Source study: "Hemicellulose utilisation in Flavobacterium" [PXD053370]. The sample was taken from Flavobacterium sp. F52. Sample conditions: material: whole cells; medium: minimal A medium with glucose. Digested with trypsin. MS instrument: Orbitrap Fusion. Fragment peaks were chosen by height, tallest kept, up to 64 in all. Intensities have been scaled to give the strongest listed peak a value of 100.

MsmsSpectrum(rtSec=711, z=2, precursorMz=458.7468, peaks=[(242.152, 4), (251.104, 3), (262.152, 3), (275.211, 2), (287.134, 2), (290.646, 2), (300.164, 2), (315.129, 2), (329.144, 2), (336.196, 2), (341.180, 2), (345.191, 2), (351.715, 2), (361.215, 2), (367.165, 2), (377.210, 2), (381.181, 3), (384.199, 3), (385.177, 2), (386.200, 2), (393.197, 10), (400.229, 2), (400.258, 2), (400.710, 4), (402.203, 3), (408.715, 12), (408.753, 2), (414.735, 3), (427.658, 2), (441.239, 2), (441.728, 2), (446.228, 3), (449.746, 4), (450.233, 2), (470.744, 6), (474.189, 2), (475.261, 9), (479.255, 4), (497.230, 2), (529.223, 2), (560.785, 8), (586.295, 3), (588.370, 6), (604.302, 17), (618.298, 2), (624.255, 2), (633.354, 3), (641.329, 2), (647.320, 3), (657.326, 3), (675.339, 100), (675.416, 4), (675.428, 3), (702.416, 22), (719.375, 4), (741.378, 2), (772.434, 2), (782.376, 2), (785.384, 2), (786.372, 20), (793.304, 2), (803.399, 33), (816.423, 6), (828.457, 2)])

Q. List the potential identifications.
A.
- IQAENVSR [99%]

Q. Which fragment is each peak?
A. 262.15 [y2+], 361.22 [y3+], 475.26 [y4+], 604.30 [y5+], 675.34 [y6+], 803.40 [y7+], 402.20 [y7++], 242.15 [b2+], 586.30 [y5-H2O+], 657.33 [y6-H2O+], 785.38 [y7-H2O+], 786.37 [y7-NH3+], 393.20 [y7-H2O++], 450.23 [precursor-NH3++], 315.13 [int. AEN], 329.14 [int. QAE]